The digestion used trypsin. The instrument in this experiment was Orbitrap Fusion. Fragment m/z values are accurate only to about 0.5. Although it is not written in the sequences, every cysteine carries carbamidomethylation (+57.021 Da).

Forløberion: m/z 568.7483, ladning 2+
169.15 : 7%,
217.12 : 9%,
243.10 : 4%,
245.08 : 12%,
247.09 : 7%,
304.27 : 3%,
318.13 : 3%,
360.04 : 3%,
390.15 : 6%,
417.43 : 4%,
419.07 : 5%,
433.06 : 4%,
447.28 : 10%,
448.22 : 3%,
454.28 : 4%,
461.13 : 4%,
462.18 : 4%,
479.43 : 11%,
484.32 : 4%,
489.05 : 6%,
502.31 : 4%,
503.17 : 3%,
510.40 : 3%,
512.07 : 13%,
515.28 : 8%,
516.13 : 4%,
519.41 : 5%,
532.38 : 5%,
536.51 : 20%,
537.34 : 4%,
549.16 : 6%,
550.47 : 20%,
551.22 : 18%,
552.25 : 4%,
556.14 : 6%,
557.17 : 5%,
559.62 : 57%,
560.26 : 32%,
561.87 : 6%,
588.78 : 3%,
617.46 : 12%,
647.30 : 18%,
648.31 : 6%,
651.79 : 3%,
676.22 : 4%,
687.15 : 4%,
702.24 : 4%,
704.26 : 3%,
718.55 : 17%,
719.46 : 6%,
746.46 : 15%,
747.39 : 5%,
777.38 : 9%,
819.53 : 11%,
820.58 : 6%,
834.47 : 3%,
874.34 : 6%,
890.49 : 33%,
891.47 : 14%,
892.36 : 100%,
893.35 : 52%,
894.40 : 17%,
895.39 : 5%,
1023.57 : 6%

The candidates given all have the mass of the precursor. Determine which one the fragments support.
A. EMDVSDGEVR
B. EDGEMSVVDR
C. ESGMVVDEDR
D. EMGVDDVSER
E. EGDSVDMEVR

D.

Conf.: probable
Annotated peaks:
| m/z | ion |
|---|---|
| 243.10 | b2-H2O |
| 304.27 | y2 |
| 318.13 | b3 |
| 417.43 | b4 |
| 532.38 | b5 |
| 559.62 | precursor-H2O++ |
| 647.30 | b6 |
| 648.31 | b6 isotope |
| 746.46 | b7 |
| 747.39 | b7 isotope |
| 819.53 | y7 |
| 820.58 | y7 isotope |